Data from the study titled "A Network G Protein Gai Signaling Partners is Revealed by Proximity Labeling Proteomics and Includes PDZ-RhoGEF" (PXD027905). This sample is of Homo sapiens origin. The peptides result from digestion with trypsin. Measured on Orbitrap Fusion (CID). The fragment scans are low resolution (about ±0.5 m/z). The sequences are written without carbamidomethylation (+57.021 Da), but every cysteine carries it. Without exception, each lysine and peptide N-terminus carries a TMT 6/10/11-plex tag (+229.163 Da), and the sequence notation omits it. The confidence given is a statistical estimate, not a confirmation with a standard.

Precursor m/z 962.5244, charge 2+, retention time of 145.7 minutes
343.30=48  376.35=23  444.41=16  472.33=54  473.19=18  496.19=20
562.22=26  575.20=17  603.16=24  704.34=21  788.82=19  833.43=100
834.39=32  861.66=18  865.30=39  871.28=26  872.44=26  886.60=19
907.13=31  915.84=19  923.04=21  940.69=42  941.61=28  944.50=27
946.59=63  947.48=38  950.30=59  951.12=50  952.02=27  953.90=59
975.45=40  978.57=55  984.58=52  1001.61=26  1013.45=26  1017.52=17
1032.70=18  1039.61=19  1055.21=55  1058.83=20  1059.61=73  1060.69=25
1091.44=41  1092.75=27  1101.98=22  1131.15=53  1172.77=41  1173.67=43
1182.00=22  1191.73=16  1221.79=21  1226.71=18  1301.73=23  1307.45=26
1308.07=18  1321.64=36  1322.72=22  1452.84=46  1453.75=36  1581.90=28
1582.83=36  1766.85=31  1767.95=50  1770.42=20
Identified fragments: 343.30 b(1), 444.41 a(2), 472.33 b(2), 473.19 b(2) iso1, 496.19 y(4), 704.34 b(4), 833.43 b(5), 834.39 b(5) iso1, 865.30 y(7), 946.59 b(6), 947.48 b(6) iso1, 953.90 p-H2O²⁺, 978.57 y(8), 1059.61 b(7), 1060.69 b(7) iso1, 1172.77 b(8), 1321.64 y(11), 1322.72 y(11) iso1, 1452.84 y(12), 1453.75 y(12) iso1, 1581.90 y(13)
Likeliest peptide: LEMTELLLQQFSSR
Reliability: very high, 99%
Lower-ranked matches: none in contention
Mods: only the fixed ones
Elemental formula: C82[13C]4H143N20[15N]O26S
Theoretical neutral mass: 1923.0338 Da
Error: +0.2 ppm
Explained intensity: 41%
From protein: Golgin subfamily A member 2 (GOLGA2, Q08379)
Position in protein: 342-355
Protein's organism: Homo sapiens